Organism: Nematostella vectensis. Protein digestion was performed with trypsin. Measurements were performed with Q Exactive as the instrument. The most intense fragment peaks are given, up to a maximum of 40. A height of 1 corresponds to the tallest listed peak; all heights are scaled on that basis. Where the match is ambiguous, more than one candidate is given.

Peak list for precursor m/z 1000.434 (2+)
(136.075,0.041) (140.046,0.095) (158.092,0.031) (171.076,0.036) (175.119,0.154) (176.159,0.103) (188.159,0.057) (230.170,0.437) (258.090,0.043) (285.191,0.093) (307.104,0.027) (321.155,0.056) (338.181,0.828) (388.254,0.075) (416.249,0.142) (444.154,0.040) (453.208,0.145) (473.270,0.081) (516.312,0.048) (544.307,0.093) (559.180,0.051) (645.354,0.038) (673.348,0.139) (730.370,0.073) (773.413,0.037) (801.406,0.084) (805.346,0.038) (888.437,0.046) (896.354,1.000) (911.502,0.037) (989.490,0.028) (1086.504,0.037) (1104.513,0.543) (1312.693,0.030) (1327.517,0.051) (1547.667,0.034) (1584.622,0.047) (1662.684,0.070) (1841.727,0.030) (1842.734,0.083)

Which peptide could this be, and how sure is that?
(+229.16)-WGAEGASTDPC(+57.02)ADDYR
ID confidence: near certain
Competing matches: n/a

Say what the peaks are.
175.119 -> y1, 338.181 -> y2, 453.208 -> y3, 896.354 -> y7, 1327.517 -> y12, 1584.622 -> y15, 416.249 -> b1, 473.270 -> b2, 544.307 -> b3, 673.348 -> b4, 730.370 -> b5, 801.406 -> b6, 888.437 -> b7, 989.490 -> b8, 1104.513 -> b9, 1547.667 -> b13, 1662.684 -> b14, 158.092 -> y1-NH3, 321.155 -> y2-NH3, 1086.504 -> b9-H2O, 388.254 -> a1, 516.312 -> a3, 645.354 -> a4, 773.413 -> a6, 258.090 -> int. PC(+57.02), 444.154 -> int. DPC(+57.02)A, 559.180 -> int. PC(+57.02)ADD, 136.075 -> Y immonium, 230.170 -> tag ion

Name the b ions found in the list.
b1, b2, b3, b4, b5, b6, b7, b8, b9, b13 and b14.

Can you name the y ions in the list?
y1, y2, y3, y7, y12 and y15.

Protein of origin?
Peptidase M14 domain-containing protein (NEMVEDRAFT_v1g87987, A7RNM7), residues 236 to 251.

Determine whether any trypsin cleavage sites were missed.
Zero.